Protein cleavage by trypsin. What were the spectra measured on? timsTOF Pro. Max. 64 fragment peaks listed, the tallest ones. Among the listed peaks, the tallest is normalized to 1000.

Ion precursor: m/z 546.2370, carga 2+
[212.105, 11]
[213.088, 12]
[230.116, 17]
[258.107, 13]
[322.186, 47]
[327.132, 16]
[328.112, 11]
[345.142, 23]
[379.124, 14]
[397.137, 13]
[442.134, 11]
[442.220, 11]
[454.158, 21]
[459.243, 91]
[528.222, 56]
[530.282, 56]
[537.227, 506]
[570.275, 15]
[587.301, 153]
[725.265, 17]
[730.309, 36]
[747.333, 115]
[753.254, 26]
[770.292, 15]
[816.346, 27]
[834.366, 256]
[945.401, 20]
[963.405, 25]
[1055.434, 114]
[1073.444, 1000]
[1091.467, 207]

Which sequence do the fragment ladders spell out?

Given a precursor m/z of 546.2370 and a charge of 2+, the neutral mass equals 1090.459 Da.

In the y series, reading runs from the C-terminus and begins at water plus a proton (19.018):
y2 322.186: +303.168 = a gap (could be F + R, in either order)
y3 459.243: +137.057 = H
y4 530.282: +71.039 = A
y5 587.301: +57.019 = G
y6 747.333: +160.032 = C(+57.02)
y7 834.366: +87.033 = S
y8 963.405: +129.039 = E
Remaining mass between the last y ion and MH+: 128.06 = Q

b ions in order from the N-terminus, measured from a proton (1.007):
b2 258.107: +257.100 = a gap (could be A + W, or C(+57.02) + P, or E + Q, in either order)
b3 345.142: +87.035 = S
b 770.292: +425.150 = residues not identified by this step
What is left from the last b ion to MH+ less water: 303.16 = a gap (could be F + R, in either order)

That gives QESC(+57.02)GAH[gap 303.168]; these steps do not settle the rest.

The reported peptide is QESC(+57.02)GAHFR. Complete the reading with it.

- FR: calculated 303.170, observed 303.168
Its calculated mass is 1090.461 Da, and the precursor gives 1090.459.

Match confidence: firm, 99%
Identified fragments: a2 at 230.12, b2 at 258.11, y2 at 322.19, b3-H2O at 327.13, b3-NH3 at 328.11, b3 at 345.14, y3-NH3 at 442.22, y3 at 459.24, y4 at 530.28, prec-H2O++ at 537.23, y5-NH3 at 570.28, y5 at 587.30, y6-NH3 at 730.31, y6 at 747.33, b7-NH3 at 753.25, b7 at 770.29, y7-H2O at 816.35, y7 at 834.37, y8-H2O at 945.40, y8 at 963.41, prec at 1091.47